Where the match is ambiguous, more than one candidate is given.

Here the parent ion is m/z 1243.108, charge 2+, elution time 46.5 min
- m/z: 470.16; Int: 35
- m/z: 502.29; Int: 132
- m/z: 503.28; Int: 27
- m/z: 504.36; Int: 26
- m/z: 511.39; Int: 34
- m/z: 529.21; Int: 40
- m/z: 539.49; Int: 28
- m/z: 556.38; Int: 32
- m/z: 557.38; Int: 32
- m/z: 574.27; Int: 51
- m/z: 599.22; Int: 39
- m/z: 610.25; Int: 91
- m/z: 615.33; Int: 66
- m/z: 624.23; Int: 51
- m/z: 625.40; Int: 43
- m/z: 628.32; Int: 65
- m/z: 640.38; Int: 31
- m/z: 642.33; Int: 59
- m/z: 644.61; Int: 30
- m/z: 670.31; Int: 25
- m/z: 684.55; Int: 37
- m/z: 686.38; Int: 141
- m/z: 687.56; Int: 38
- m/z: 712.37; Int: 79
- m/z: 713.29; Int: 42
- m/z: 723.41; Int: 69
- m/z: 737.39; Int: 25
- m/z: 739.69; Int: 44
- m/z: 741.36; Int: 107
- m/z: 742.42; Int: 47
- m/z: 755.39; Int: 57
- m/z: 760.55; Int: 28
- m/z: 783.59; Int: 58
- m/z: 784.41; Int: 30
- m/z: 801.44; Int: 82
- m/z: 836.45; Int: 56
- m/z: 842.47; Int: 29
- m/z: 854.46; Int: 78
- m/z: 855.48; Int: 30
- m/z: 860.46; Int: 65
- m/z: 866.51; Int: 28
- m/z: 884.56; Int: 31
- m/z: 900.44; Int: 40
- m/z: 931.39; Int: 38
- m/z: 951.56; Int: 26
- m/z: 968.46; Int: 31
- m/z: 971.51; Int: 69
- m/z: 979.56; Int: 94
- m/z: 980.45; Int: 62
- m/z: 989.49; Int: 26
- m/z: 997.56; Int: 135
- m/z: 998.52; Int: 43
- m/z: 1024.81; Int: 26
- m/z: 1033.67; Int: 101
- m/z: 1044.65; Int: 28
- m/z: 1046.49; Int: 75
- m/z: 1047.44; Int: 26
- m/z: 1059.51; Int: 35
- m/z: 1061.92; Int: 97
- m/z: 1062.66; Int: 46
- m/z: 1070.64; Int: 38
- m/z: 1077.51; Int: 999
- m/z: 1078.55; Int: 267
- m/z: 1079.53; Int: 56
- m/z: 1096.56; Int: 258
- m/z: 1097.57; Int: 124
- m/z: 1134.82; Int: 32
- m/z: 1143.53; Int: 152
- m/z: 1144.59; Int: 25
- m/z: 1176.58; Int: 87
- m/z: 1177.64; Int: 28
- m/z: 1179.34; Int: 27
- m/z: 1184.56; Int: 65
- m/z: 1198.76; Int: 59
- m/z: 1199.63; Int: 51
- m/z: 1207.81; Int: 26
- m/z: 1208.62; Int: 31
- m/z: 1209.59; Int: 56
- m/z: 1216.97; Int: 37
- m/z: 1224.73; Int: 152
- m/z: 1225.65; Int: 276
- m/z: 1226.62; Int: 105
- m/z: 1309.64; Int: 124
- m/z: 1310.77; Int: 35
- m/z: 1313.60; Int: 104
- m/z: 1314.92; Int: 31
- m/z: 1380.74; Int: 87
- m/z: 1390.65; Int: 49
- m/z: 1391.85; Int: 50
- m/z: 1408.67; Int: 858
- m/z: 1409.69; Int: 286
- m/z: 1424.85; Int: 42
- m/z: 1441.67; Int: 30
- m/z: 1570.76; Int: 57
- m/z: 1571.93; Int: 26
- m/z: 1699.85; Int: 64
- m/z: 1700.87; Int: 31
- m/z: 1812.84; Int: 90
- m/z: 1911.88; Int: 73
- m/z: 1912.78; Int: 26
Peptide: AQYGPGVIEEQHVPGYADEAGVAK (99%)
Modified residues: none
Molecular formula: C110H165N29O37
Cleavages seen: 11 of 23
Fragment matches:
| m/z | ion |
|---|---|
| 980.45 | y10 |
| 1033.67 | y20 2+ |
| 1059.51 | y11-H2O |
| 1061.92 | y21 2+ |
| 1077.51 | y11 |
| 1078.55 | y11 isotope |
| 1143.53 | y22 2+ |
| 1176.58 | y12 |
| 1177.64 | y12 isotope |
| 1309.64 | b12 |
| 1310.77 | b12 isotope |
| 1313.60 | y13 |
| 1380.74 | a13 |
| 1390.65 | b13-H2O |
| 1408.67 | b13 |
| 1409.69 | b13 isotope |
| 1441.67 | y14 |
| 1570.76 | y15 |
| 1571.93 | y15 isotope |
| 1699.85 | y16 |
| 1700.87 | y16 isotope |
| 1812.84 | y17 |

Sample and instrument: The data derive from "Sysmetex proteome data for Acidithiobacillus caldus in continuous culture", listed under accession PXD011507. The sample derives from Acidithiobacillus caldus. Sample conditions: strain: DSM 8584; genome: GCF_000175575.2; setting: axenic continuous culture, 38 °C; medium: Mackintosh basal salt medium with 5 mM potassium tetrathionate, pH 2.0. Peptides were generated by digestion with trypsin. Instrument and fragmentation method: LTQ Orbitrap Elite, CID. Fragment masses are of low resolution, good to about 0.5 m/z.